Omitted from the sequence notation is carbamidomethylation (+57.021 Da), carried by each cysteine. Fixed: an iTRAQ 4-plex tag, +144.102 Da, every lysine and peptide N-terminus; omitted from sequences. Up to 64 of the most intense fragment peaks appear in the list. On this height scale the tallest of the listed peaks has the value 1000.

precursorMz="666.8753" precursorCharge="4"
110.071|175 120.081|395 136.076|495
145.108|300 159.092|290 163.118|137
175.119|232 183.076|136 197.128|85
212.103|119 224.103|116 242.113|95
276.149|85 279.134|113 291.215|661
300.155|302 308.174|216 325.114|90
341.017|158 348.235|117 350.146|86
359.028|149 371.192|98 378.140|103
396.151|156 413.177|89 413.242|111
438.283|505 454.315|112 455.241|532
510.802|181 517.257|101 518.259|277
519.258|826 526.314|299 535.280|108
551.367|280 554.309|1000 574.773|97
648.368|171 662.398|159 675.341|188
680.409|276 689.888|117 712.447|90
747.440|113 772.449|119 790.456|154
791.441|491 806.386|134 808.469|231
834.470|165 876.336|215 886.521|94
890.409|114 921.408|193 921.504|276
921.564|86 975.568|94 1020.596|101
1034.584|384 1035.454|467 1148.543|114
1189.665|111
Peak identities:
  291.215 y1
  1020.596 b6
  510.802 b6++
  689.888 b9++
  554.309 y4-H2O
  110.071 Imm-H
  120.081 Imm-F
  136.076 Imm-Y
  145.108 cleaved tag
Peptide candidates:
1. FKLDLDFPNLPYLIDGSHK, tentative
Measured neutral mass: 2663.472 Da

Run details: Taxon: Mus musculus. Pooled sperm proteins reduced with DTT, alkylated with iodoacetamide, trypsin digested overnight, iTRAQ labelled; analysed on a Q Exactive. Conditions of this sample: material: sperm; itraq mix: Cmtm4 knockout and wild type. Proteolytic enzyme: trypsin. Which instrument? Q Exactive.